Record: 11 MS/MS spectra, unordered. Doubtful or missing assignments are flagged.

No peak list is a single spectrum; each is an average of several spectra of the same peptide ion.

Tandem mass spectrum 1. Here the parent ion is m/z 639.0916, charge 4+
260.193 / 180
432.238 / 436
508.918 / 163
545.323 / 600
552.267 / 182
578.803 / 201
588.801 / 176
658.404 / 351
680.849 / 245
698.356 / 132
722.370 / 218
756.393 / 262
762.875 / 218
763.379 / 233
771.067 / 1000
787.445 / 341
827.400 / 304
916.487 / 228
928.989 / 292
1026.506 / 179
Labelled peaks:
260.19,y2
432.24,y4
545.32,y5
552.27,internal-PNDKP
588.80,y10++
658.40,y6
680.85,y12++
771.07,y21+++
787.45,y7
916.49,y8
928.99,y17++
Candidates:
- EIPNDKPAVTKPSPYEELIGDIK, probability 90%

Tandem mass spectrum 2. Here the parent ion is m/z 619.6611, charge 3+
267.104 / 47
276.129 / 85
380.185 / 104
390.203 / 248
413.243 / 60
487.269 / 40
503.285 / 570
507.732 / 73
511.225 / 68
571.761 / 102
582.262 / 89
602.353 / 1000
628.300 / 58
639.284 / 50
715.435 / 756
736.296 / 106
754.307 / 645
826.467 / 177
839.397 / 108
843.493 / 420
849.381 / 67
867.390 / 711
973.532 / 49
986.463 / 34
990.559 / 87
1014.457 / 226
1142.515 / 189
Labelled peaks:
267.10,b2
276.13,internal-FQ
380.19,b3
390.20,y3
413.24,y7-H2O++
487.27,y8-NH3++
503.29,y4
507.73,b9++
511.23,b4
571.76,b10++
582.26,b5
602.35,y5
628.30,b11++
639.28,b6
715.44,y6
736.30,b7-H2O
754.31,b7
826.47,y7-NH3
839.40,a8
843.49,y7
849.38,b8-H2O
867.39,b8
973.53,y8-NH3
986.46,a9
990.56,y8
1014.46,b9
1142.52,b10
Candidates:
- EHIMAGDIFQIVLSQR, probability 99%

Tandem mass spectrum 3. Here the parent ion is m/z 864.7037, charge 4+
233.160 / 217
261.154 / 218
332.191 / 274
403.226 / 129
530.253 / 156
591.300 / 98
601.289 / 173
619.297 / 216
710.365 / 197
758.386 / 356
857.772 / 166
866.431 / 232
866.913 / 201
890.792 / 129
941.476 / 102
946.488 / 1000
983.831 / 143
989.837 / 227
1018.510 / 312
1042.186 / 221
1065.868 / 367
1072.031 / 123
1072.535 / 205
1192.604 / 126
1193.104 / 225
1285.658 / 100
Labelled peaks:
233.16,a2
261.15,b2
332.19,b3
403.23,b4
591.30,a6
601.29,b6-H2O
619.30,b6
946.49,y26+++
1018.51,y28+++
1042.19,y29+++
1065.87,y30+++
1072.03,y19++
1072.54,b11
1192.60,y21++
1193.10,y21++ iso1
1285.66,y23++
Candidates:
- FLAASEPAVSVQLGDHGHLAYSHTNQALLRPR, probability 60%
- other, probability 40%

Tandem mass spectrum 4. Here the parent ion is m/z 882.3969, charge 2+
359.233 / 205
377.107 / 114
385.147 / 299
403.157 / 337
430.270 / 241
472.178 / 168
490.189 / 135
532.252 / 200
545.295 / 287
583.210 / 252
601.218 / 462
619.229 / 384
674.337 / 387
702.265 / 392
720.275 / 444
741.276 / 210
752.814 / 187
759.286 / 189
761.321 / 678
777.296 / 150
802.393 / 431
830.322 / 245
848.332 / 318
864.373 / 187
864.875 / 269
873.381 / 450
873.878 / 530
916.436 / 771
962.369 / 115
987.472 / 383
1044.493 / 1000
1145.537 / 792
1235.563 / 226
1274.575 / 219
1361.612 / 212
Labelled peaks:
359.23,y3
377.11,internal-C(+57.02)SE
385.15,b3-H2O
403.16,b3
430.27,y4
472.18,b4-H2O
490.19,b4
545.30,y5
601.22,b5-H2O
619.23,b5
674.34,y6
702.27,b6-H2O
720.28,b6
752.81,y14-NH3++
759.29,b7-H2O
761.32,y14++
777.30,b7
802.39,y7
830.32,b8-H2O
848.33,b8
873.38,prec-H2O++
873.88,prec-NH3++
916.44,y8
962.37,b9
987.47,y9
1044.49,y10
1145.54,y11
1274.58,y12
1361.61,y13
Candidates:
- ELC(+57.02)SETGANQEDALAR, probability 99%

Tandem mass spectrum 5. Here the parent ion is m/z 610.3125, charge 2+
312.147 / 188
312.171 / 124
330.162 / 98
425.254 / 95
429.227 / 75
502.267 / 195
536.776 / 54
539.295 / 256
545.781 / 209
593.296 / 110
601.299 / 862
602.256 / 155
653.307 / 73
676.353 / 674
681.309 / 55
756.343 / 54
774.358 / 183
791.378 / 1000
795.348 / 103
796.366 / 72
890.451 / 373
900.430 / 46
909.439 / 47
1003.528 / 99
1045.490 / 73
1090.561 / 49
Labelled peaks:
312.15,b3-H2O
312.17,y2
330.16,b3
425.25,y3
429.23,b4
502.27,y8++
536.78,y9-H2O++
539.30,y4
545.78,y9++
601.30,prec-H2O++
653.31,a6
676.35,y5
681.31,b6
774.36,y6-NH3
791.38,y6
795.35,b7
890.45,y7
1003.53,y8
1045.49,b9
1090.56,y9
Candidates:
- ESLVDHNIHR, probability 99%

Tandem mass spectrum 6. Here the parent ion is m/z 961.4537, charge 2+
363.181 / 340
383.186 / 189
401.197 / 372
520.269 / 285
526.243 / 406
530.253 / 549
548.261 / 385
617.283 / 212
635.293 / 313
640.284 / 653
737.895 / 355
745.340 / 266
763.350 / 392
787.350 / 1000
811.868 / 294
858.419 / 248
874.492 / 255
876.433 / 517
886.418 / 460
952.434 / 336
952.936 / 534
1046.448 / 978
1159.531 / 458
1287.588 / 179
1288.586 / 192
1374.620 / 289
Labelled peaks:
363.18,y3
383.19,b4-H2O
401.20,b4
520.27,a5
526.24,y4
530.25,b5-H2O
548.26,b5
617.28,b6-H2O
635.29,b6
640.28,y5
745.34,b7-H2O
763.35,b7
787.35,y6
811.87,y13++
858.42,b8-H2O
876.43,b8
886.42,y7
952.43,prec-H2O++
952.94,prec-H2O++ iso1
1046.45,y8
1159.53,y9
1287.59,y10
1288.59,y10 iso1
1374.62,y11
Candidates:
- GLETFSQLC(+57.02)VFNYDTK, probability 99%

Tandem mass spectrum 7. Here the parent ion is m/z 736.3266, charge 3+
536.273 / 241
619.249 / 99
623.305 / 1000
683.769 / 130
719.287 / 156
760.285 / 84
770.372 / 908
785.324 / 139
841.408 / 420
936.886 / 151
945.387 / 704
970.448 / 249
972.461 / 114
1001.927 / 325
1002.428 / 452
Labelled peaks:
536.27,y4
619.25,b10++
623.31,y5
683.77,b11++
719.29,b12++
770.37,y6
841.41,y7
945.39,y15++
970.45,y8
1001.93,y16++
1002.43,y16++ iso1
Candidates:
- GFIGTYHDWC(+57.02)EAFSTYPR, probability 90%

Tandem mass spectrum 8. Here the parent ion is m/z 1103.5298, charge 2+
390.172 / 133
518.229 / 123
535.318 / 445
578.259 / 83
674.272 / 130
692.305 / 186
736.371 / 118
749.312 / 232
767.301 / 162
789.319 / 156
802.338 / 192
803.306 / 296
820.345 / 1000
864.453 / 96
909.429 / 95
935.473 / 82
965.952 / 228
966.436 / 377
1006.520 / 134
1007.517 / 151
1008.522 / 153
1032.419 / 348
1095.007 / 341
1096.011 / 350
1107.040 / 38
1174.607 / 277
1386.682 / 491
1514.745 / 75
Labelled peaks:
390.17,b3
518.23,b4
535.32,y5
674.27,b6-H2O
749.31,b7
802.34,b8-H2O
803.31,b8-NH3
820.35,b8
864.45,y8
935.47,y9
965.95,y20++
1006.52,y10
1007.52,y10 iso1
1008.52,y10 iso2
1032.42,b10
1095.01,prec-NH3++
1174.61,y12
1386.68,y14
1514.75,y16
Candidates:
- FQNQSSGAPDPAAAQSNPPPPK, probability 99%

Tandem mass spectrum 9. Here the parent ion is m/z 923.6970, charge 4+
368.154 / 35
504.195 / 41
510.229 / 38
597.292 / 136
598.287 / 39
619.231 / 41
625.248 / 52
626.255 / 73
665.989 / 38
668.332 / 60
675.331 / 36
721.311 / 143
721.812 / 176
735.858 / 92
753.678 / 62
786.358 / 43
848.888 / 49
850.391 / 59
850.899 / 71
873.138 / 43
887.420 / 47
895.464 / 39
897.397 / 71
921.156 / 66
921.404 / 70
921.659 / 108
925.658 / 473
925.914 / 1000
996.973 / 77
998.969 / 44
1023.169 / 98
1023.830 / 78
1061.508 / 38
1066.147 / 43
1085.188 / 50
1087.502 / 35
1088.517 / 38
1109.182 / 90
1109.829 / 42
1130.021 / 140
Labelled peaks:
368.15,b3
510.23,b5
597.29,y5
598.29,y5 iso1
625.25,b6
668.33,y6
735.86,y13++
786.36,b16++
848.89,y15++
850.39,b17++
850.90,b17++ iso1
895.46,y8
996.97,y18++
1023.17,y29+++
1061.51,y30+++
1085.19,y31+++
1087.50,y20-H2O++
Candidates:
- FGYAADPSGLHIVGDAQPQAPEPDTVYNLAPSEHK, probability 90%

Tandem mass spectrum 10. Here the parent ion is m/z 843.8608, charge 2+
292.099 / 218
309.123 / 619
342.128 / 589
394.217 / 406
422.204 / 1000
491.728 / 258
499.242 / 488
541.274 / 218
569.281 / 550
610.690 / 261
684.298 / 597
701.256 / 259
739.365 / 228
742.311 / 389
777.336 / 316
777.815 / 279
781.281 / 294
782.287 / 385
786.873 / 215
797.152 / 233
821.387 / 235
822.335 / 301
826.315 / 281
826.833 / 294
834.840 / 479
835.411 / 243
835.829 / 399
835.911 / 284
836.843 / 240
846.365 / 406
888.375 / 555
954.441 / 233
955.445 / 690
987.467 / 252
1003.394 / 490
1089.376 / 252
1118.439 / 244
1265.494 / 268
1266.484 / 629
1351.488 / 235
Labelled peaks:
292.10,b3-NH3
309.12,b3
342.13,y3
394.22,a4
422.20,b4
541.27,a5
569.28,b5
684.30,b6
777.34,b15++
782.29,b7-NH3
834.84,prec-H2O++
888.38,y9
1003.39,y10
1118.44,y11
1265.49,y12
Candidates:
- GHNIFDDGGFGEVHAD, probability 90%

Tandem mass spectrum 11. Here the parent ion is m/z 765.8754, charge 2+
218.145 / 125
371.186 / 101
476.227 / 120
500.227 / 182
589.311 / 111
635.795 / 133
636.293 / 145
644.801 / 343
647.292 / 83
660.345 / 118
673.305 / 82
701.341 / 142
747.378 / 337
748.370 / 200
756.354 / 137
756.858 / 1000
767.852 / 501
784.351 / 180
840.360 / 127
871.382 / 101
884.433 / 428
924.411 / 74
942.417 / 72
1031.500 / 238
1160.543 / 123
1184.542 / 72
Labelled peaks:
218.15,y2
371.19,b3
476.23,y4
500.23,b4
589.31,y5
635.80,y11-H2O++
636.29,y11-NH3++
644.80,y11++
647.29,b5
660.35,y6
701.34,y12++
747.38,y7
748.37,y7 iso1
756.35,a6
756.86,prec-H2O++
784.35,b6
871.38,b7
884.43,y8
924.41,b8-H2O
942.42,b8
1031.50,y9
1160.54,y10
1184.54,b10
Candidates:
- ELQEFHSALEEAK, probability 99%

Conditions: Sample from Zea mays. The fragments were produced by CID.